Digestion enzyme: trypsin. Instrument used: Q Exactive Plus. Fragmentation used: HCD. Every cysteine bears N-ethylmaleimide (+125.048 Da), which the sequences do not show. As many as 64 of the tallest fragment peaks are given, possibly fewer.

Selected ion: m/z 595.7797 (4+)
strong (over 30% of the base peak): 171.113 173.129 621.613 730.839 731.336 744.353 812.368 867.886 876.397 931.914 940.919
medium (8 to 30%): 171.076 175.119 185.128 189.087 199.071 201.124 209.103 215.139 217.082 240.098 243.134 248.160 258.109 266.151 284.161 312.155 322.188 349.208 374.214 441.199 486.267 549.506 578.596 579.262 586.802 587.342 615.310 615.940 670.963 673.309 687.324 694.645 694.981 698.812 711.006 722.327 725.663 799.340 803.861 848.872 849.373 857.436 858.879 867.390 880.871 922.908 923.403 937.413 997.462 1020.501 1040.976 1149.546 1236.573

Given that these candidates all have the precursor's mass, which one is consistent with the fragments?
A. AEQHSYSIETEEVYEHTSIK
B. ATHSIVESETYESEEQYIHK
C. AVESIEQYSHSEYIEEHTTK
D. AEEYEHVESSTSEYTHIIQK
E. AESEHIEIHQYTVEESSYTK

(C)

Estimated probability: 0.99
Marked peaks:
b2: 171.113
internal SI-CO: 173.129
internal ES-CO: 189.087
internal ES-H2O: 199.071
internal SI: 201.124
internal IE-CO: 215.139
internal ES: 217.082
internal EQ-H2O: 240.098
internal IE: 243.134
y2: 248.160
internal EQ: 258.109
y3: 349.208
y4: 486.267
y5: 615.310
y11++: 687.324
y12-NH3++: 722.327
y12++: 730.839
y12++ isotope: 731.336
y6: 744.353
y13-NH3++: 803.861
y13++: 812.368
y7: 857.436
y14-H2O++: 867.390
y14-NH3++: 867.886
y14++: 876.397
y15-H2O++: 931.914
y15++: 940.919
y16++: 997.462
y8: 1020.501
y17++: 1040.976
y9: 1149.546
y10: 1236.573